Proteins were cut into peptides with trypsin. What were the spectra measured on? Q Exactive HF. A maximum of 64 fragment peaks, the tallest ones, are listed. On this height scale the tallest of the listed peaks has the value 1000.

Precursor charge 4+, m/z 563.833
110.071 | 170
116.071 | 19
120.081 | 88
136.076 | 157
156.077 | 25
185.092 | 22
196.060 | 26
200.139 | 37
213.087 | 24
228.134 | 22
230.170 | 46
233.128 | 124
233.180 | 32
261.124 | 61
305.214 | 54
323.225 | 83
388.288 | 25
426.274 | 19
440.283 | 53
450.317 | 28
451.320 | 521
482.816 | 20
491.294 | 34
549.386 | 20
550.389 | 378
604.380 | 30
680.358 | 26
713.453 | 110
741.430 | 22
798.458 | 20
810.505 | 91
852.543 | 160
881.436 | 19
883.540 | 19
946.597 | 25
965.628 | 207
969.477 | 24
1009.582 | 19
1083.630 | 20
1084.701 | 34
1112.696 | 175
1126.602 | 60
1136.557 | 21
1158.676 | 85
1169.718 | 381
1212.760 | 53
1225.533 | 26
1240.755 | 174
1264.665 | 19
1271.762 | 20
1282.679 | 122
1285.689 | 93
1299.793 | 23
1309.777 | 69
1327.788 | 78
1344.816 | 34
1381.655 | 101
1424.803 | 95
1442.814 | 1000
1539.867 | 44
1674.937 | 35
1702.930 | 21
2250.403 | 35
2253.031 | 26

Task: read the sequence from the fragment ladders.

The uncharged mass of the precursor at m/z 563.833 (4+) is 2251.303 Da.

y series, read from the C-terminus, starting from water plus a proton (19.018):
y1 451.320: +432.302 = K(+304.21)
y2 550.389: +99.069 = V
y3 713.453: +163.064 = Y
y4 810.505: +97.052 = P
Remainder from the last y ion to MH+: 1441.81 = a stretch of undetermined residues

b series, N-terminal residue first, counted from a proton (1.007):
b2 852.543: +851.536 = a gap that fits D + K(+304.21), after taking off the terminal +304.21 (order open)
b3 965.628: +113.085 = L/I
b4 1112.696: +147.068 = F
b5 1169.718: +57.022 = G
b6 1240.755: +71.037 = A
b7 1327.788: +87.033 = S
b8 1442.814: +115.026 = D
b9 1539.867: +97.053 = P
b10 1702.930: +163.063 = Y
Going from the last b ion to the whole peptide (MH+ minus water): 531.37 = a gap that fits K(+304.21) + V (order open)

What the steps support is {851.536}LFGASDPYVK[+304.2071]; they leave the rest open. L is written for L/I.

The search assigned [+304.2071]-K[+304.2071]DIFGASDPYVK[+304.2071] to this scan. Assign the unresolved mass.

[+304.2071]-K[+304.2071]D accounts for the 851.536 gap (calc. 851.536).
Its calculated mass is 2251.303 Da, and the precursor gives 2251.303.

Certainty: 99%
Fragment annotation: 120.081 F immonium, 136.076 Y immonium, 185.092 internal DP-CO, 213.087 internal DP, 233.128 internal PY-CO, 261.124 internal PY, 305.214 whole tag, 451.320 y1, 550.389 y2, 713.453 y3, 810.505 y4, 852.543 b2, 965.628 b3, 1084.701 a4, 1112.696 b4, 1169.718 b5, 1212.760 a6, 1240.755 b6, 1299.793 a7, 1309.777 b7-H2O, 1327.788 b7, 1424.803 b8-H2O, 1442.814 b8, 1539.867 b9, 1674.937 a10, 1702.930 b10